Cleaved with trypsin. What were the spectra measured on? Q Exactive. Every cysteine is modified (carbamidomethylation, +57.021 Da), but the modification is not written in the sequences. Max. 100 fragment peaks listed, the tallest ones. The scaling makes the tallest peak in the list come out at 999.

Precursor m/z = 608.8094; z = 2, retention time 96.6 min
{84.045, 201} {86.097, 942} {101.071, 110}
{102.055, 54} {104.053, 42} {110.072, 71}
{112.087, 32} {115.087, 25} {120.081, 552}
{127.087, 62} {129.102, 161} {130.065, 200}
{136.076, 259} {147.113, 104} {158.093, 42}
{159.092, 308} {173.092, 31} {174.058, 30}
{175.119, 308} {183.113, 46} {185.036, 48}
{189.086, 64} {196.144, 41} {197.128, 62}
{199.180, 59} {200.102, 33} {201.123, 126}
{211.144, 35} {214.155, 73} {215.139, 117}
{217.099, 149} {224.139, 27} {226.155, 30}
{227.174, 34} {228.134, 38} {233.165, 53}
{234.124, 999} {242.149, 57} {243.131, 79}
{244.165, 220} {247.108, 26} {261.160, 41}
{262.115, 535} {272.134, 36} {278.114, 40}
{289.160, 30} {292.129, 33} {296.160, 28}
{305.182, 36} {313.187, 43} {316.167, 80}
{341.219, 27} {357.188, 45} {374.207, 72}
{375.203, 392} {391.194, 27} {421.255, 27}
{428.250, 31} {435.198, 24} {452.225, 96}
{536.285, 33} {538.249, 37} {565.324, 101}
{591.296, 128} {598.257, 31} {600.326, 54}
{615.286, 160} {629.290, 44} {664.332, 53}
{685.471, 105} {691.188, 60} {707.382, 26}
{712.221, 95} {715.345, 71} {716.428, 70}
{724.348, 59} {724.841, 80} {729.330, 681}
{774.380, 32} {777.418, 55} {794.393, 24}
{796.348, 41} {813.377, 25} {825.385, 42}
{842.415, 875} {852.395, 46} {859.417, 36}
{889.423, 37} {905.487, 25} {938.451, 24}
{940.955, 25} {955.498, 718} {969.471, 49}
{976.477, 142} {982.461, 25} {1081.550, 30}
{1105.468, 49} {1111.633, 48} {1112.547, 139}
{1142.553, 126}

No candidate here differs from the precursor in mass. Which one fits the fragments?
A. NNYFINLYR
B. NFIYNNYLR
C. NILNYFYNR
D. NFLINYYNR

Answer: D

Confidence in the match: confident
What each peak is: y1 175.119, y2 289.160, y3 452.225, y4 615.286, y5 729.330, y6 842.415, y7 955.498, b2 262.115, b3 375.203, y1-NH3 158.093, y2-NH3 272.134, y3-NH3 435.198, y4-NH3 598.257, y6-NH3 825.385, b3-H2O 357.188, a2 234.124, LI-CO internal 199.180, LI internal 227.174, IN internal 228.134, FL-CO internal 233.165, FL internal 261.160, NY internal 278.114, LIN internal 341.219, INY internal 391.194, L/I immonium 86.097, R-NH3 immonium 112.087, F immonium 120.081, Y immonium 136.076